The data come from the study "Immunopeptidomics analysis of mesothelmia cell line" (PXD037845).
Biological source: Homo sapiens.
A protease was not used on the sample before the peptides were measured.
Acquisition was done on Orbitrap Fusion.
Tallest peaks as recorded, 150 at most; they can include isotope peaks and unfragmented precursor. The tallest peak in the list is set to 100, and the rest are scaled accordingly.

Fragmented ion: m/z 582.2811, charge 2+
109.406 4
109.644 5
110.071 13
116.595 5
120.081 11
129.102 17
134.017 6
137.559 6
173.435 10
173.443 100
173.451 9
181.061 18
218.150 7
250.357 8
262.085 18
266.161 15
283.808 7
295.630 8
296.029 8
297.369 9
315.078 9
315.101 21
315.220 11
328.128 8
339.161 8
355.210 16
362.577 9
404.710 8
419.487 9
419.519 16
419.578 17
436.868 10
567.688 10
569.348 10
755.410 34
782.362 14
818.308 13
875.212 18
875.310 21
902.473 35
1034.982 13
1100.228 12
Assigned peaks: H immonium 110.071; F immonium 120.081; y2+ 218.150; b2+ 262.085; y3+ 355.210; y5+ 569.348; y7+ 755.410; y8+ 902.473
Candidates:
  NM[Oxidation]FGETLHKA 0.99
PTMs: oxidation on M2
Molecular formula: C50H78N14O16S
Calculated monoisotopic mass: 1162.5441 Da
Protein: Neurofibromin (NF1, P21359)
Location: 441-450
Precursor neutral mass: 1162.548 Da
Residues the ladder does not order: N1-M2, G4-E5, T6-L7, K9-A10